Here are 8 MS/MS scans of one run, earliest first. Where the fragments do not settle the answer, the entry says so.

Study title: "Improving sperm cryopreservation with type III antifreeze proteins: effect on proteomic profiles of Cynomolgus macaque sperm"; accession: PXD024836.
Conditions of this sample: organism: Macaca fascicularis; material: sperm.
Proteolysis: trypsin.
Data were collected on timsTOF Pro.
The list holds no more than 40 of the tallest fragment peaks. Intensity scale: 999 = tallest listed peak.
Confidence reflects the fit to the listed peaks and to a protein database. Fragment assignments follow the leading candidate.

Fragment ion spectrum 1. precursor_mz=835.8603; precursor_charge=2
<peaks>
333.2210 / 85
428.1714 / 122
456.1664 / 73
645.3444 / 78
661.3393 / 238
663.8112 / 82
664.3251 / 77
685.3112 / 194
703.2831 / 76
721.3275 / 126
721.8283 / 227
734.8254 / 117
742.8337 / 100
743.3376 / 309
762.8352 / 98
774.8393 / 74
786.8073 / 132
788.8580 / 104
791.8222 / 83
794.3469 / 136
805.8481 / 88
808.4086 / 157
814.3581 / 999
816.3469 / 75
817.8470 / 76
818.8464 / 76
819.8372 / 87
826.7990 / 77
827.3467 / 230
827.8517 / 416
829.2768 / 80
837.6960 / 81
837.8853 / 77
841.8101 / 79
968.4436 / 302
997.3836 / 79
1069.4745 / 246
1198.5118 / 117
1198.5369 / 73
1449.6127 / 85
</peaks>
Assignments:
661.3393 → y6
808.4086 → y7 +F
968.4436 → y8 +C[+57.0215]
1069.4745 → y9 +T
1198.5369 → y10 +E
685.3112 → y11^2 +K[+43.0058]
742.8337 → y12^2 +D
703.2831 → b6
791.8222 → y13-NH3^2
456.1664 → b4-NH3
827.3467 → parent-NH3^2
827.8517 → parent-NH3^2 iso1
Plausible peptides:
  ADDK[+43.0058]ETC[+57.0215]FAEEGKK (very weak)
  [+43.0058]-ADDKETC[+57.0215]FAEEGKK (very weak)

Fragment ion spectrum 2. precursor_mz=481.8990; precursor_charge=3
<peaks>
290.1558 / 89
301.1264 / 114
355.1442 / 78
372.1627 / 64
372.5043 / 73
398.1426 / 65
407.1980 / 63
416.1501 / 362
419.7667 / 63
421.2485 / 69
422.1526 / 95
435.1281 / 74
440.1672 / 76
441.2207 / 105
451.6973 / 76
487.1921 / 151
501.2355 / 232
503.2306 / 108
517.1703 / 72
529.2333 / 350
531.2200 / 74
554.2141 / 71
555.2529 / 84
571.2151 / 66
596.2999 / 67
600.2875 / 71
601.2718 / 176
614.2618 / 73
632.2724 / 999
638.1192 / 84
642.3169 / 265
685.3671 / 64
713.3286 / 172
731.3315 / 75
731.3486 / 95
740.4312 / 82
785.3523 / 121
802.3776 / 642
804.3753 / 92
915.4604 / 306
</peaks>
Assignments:
407.1980 → y3 +MTR
632.2724 → y5 +QN[-17.0265]
731.3486 → y6 +V
802.3776 → y7 +A
915.4604 → y8 +I
529.2333 → b4
642.3169 → b5 +I
487.1921 → y4-NH3
614.2618 → y5-H2O
713.3286 → y6-H2O
785.3523 → y7-NH3
501.2355 → a4
301.1264 → internal YH
416.1501 → internal DYH
421.2485 → internal HIAV
Plausible peptides:
  LDYHIAVQN[-17.0265]MTR (very weak)
  LDYHIAVQ[-17.0265]NMTR (very weak)

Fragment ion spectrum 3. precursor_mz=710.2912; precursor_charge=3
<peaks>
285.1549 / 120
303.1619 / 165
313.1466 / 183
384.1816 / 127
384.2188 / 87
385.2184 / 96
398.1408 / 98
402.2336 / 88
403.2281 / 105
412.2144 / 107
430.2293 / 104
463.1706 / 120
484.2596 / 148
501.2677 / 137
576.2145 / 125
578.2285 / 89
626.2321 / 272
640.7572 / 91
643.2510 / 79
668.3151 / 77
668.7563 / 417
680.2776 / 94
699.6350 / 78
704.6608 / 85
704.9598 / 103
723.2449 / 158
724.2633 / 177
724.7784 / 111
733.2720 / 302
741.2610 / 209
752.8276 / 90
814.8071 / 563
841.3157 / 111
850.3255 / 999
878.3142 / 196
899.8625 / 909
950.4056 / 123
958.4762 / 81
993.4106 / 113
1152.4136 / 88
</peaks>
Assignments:
463.1706 → y3 +C[+57.0215]FH
626.2321 → y4 +Y
741.2610 → y5 +D
878.3142 → y6 +H
576.2145 → y8^2 +SW
668.7563 → y10^2 +GQ
733.2720 → y11^2 +E
814.8071 → y12^2 +Y
850.3255 → y13^2 +A
899.8625 → y14^2 +V
430.2293 → b5
501.2677 → b6 +A
723.2449 → y5-H2O
724.2633 → y11-H2O^2
841.3157 → y13-H2O^2
313.1466 → b4-H2O
412.2144 → b5-H2O
402.2336 → a5
Plausible peptides:
  GSSVVAYEGQSWHDYC[+57.0215]FH (very strong)
PTMs: carbamidomethylation on C16

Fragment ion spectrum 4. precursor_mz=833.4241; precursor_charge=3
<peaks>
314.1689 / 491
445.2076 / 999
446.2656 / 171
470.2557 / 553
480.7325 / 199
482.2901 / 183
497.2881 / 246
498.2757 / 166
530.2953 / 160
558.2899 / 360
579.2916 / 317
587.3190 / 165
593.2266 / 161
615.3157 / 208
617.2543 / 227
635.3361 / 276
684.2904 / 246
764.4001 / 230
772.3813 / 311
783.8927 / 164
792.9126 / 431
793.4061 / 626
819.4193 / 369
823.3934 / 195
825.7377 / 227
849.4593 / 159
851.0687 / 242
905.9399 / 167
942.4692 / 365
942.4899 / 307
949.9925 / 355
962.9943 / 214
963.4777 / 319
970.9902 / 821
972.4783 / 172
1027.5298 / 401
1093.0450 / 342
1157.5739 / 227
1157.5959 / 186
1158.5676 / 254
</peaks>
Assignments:
497.2881 → y4
823.3934 → y7 +PND
480.7325 → y8^2 +H
635.3361 → y11^2 +IPV
764.4001 → y13^2 +SK[+43.0058]
792.9126 → y14^2 +G
849.4593 → y15^2 +L
942.4899 → y17^2 +GE
970.9902 → y18^2 +G
1027.5298 → y19^2 +L
1093.0450 → y20^2 +M
1157.5739 → y21^2 +E
314.1689 → b3 +AIE
445.2076 → b4 +M
558.2899 → b5 +L
615.3157 → b6 +G
783.8927 → y14-H2O^2
530.2953 → a5
587.3190 → a6
Plausible peptides:
  AIEMLGGELGSK[+43.0058]IPVHPNDHVNK (strong)
PTMs: carbamylation on K12

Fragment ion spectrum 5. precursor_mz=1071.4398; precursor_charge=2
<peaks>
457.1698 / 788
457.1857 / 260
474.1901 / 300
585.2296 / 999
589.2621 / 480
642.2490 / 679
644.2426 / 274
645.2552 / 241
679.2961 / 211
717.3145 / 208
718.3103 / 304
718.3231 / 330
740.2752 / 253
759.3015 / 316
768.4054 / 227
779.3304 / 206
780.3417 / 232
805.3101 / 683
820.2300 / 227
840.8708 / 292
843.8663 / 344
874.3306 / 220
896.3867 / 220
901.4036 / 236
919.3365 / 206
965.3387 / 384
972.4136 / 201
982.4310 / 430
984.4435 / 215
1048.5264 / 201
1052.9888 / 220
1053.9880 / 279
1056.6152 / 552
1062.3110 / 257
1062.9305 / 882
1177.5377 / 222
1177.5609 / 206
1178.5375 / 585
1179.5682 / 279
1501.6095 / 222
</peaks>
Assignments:
589.2621 → y5
717.3145 → y6 +Q
1177.5377 → y10
779.3304 → y13^2 +GYC[+57.0215]
457.1698 → b4
585.2296 → b5 +Q
642.2490 → b6 +G
805.3101 → b7 +Y
965.3387 → b8 +C[+57.0215]
1062.9305 → parent-NH3^2
Plausible peptides:
  C[+39.9949]AELQGYC[+57.0215]PVTYQDGNQR (very weak)

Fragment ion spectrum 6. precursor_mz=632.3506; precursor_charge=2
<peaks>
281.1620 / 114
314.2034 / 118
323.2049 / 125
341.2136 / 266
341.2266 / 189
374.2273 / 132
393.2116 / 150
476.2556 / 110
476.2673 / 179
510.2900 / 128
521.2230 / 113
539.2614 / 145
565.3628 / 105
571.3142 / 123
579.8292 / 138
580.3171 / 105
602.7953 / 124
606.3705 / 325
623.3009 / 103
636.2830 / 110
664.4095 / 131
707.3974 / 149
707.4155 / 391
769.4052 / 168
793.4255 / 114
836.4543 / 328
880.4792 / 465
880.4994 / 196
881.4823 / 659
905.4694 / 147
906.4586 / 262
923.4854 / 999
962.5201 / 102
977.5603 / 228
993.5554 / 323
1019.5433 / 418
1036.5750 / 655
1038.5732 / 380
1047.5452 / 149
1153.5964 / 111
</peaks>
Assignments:
606.3705 → y4
707.4155 → y5 +T
836.4543 → y6 +E
923.4854 → y7 +S
1036.5750 → y8 +L
341.2136 → b3 +NLL
476.2673 → y3-NH3
905.4694 → y7-H2O
906.4586 → y7-NH3
1019.5433 → y8-NH3
323.2049 → b3-H2O
314.2034 → internal LLS
Plausible peptides:
  NLLSETIFK[+43.0058]R (strong)
PTMs: carbamylation on K9

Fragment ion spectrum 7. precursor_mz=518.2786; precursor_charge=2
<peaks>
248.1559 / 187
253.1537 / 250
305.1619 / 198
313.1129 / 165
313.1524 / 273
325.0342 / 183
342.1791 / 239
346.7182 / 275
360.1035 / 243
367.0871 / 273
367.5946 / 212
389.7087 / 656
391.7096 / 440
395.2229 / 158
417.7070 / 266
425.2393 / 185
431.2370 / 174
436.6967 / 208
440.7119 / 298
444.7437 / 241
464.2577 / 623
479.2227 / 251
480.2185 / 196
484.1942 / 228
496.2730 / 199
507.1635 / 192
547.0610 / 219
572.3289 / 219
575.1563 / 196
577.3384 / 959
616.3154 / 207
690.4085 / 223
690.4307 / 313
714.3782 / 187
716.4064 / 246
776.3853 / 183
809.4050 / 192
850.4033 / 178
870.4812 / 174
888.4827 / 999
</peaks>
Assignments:
464.2577 → y4
577.3384 → y5 +L
690.4307 → y6 +L
888.4827 → y8 +DT[-18.0106]
444.7437 → y8^2
714.3782 → b7
305.1619 → y2-NH3
870.4812 → y8-H2O
Plausible peptides:
  FDT[-18.0106]LLAAFR (weak)
  FD[-18.0106]TLLAAFR (very weak)

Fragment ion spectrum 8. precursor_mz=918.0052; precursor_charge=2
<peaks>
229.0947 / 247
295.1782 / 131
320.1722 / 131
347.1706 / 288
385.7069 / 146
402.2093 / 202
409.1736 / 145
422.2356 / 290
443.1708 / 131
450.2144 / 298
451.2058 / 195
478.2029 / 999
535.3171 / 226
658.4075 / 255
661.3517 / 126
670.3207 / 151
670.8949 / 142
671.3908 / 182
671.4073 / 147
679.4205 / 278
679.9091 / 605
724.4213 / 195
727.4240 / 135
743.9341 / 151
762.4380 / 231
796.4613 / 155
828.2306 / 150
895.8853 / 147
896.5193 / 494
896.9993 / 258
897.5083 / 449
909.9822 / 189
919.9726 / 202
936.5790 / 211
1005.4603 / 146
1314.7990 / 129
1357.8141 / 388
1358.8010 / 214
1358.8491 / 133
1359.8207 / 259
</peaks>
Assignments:
422.2356 → y3 +QFK
535.3171 → y4 +I
762.4380 → y6 +QV
1357.8141 → y11
679.4205 → y11^2
478.2029 → b5
670.8949 → y11-NH3^2
670.3207 → b7-H2O
450.2144 → a5
671.3908 → y11-NH3^2 iso1
Plausible peptides:
  MAFGAPLTK[+43.0058]LQVIQFK (very weak)